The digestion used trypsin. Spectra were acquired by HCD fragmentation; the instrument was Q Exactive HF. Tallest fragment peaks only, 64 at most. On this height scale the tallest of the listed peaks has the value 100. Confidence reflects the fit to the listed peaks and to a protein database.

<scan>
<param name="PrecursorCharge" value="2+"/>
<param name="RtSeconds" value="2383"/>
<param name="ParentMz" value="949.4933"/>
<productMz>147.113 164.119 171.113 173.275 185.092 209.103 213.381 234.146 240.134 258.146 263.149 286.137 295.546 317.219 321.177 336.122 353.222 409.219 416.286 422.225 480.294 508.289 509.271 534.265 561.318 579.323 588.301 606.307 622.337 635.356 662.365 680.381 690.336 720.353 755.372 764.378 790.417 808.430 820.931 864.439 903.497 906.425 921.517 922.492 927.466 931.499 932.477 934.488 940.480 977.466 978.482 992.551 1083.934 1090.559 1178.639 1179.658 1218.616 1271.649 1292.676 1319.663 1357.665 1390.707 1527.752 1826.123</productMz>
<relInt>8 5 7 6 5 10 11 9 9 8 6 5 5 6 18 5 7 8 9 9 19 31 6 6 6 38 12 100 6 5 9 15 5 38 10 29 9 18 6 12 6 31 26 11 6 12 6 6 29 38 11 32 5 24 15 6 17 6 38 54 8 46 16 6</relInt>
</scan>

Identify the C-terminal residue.
Lysine (K).

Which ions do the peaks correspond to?
147.11 y1; 234.15 y2; 321.18 y3; 422.23 y4; 606.31 y6; 720.35 y7; 906.43 y8; 977.47 y9; 1090.56 y10; 1218.62 y11; 1319.66 y12; 1390.71 y13; 1527.75 y14; 764.38 y14^2; 820.93 y15^2; 864.44 y16^2; 171.11 b2; 258.15 b3; 508.29 b5; 579.32 b6; 680.38 b7; 808.43 b8; 921.52 b9; 992.55 b10; 1178.64 b11; 1292.68 b12; 588.30 y6-H2O; 755.37 y14-H2O^2; 240.13 b3-H2O; 353.22 b4-H2O; 561.32 b6-H2O; 662.37 b7-H2O; 790.42 b8-H2O; 903.50 b9-H2O; 480.29 a5; 940.48 parent-H2O^2; 185.09 int PS; 209.10 int HA; 409.22 int ASLH

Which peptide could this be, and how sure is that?
VASLHATQLAWNPSTSSK
Confidence: near certain

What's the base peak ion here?
m/z 606.307 is assigned as y6, that is, the last 6 residues (PSTSSK), charge 1+.